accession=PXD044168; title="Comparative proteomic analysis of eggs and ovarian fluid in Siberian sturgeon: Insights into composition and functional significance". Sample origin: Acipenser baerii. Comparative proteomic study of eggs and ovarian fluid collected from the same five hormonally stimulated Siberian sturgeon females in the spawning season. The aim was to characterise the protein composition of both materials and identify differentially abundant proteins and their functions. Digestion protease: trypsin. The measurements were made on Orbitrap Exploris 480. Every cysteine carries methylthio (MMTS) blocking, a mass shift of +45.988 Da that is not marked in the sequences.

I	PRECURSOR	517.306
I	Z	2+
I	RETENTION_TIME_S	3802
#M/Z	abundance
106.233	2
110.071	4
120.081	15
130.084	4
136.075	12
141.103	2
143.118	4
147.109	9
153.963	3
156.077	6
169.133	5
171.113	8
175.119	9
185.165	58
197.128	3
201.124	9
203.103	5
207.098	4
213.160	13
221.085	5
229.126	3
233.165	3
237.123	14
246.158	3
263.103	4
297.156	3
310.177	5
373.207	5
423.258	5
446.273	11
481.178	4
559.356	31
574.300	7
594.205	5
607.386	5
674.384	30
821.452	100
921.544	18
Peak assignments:
| m/z | ion |
|---|---|
| 175.119 | y1 |
| 246.158 | y2 |
| 446.273 | y4 |
| 559.356 | y5 |
| 674.384 | y6 |
| 821.452 | y7 |
| 213.160 | b2 |
| 229.126 | y2-NH3 |
| 185.165 | a2 |
| 201.124 | int LS |
| 263.103 | int FD |
| 120.081 | imm F |
Ranked matches:
1) VIFDLSLAR (prob. 99%)
Molecular formula: C48H80N12O13 | Calculated mass: 1032.5968 Da | Backbone bonds with an ion: 6 of 8 | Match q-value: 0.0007 | Observed mass: 1032.597 Da | Stretches of unproven order: V1-I2, S6-L7